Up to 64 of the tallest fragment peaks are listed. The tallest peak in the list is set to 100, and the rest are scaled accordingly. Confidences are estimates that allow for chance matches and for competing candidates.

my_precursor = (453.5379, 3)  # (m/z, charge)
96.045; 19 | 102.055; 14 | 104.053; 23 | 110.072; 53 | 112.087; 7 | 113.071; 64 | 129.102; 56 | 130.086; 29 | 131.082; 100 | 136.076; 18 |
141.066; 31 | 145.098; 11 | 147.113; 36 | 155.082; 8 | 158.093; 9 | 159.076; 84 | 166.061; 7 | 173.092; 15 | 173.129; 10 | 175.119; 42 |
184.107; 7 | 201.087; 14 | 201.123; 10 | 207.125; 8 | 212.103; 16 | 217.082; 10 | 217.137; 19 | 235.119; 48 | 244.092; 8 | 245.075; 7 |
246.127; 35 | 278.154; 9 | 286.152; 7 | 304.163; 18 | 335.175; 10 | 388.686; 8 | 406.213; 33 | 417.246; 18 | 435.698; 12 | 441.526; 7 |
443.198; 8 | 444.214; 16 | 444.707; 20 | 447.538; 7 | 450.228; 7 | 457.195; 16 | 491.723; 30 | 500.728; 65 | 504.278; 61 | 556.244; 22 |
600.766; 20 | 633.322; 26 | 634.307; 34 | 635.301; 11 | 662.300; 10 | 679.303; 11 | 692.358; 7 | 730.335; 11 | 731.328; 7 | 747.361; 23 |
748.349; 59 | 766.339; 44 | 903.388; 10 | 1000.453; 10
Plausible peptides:
* GTAEPHSASDAGMK | 0.99
Chemical formula: C54H87N17O22S | Theoretical neutral mass: 1357.5932 Da | Precursor error: -1.0 ppm | Bond coverage: 9 of 13 | From protein: Lysophosphatidylserine lipase ABHD12 (Abhd12, Q99LR1) | Species: Mus musculus | Precursor neutral mass: 1357.592 Da | Residues whose order the peaks leave open: G1-T2, A3-E4, A8-D10
Assignments:
a_2 131.082
b_2 159.076
y_10++ 500.728
y_1-H2O 129.102
imm. H 110.072
internal PH 235.119
y_8 766.339
y_1 147.113
y_4 406.213
b_2-H2O 141.066
y_10-H2O++ 491.723
y_1-NH3 130.086
imm. M 104.053
y_11-H2O++ 556.244
y_12++ 600.766
b_3-H2O 212.103
internal TA 173.092
imm. E 102.055
internal AE 201.087
internal TA-CO 145.098
y_7 679.303
y_9 903.388
y_3 335.175
y_10 1000.453
y_2 278.154
internal PH-CO 207.125
y_9-H2O++ 443.198
internal TA-H2O 155.082
internal DAG 244.092
parent-H2O+++ 447.538

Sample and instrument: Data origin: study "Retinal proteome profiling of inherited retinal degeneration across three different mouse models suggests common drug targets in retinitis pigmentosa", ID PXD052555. The biological material was derived from Mus musculus. Recorded for this sample: material: retina; genotype: wild type; health: healthy; time: postnatal day 38; setting: dark rearing to postnatal day 28, then cyclic light rearing for 9 days; sex: male. Protease for the digest: trypsin. Fragmentation: HCD; instrument: Q Exactive.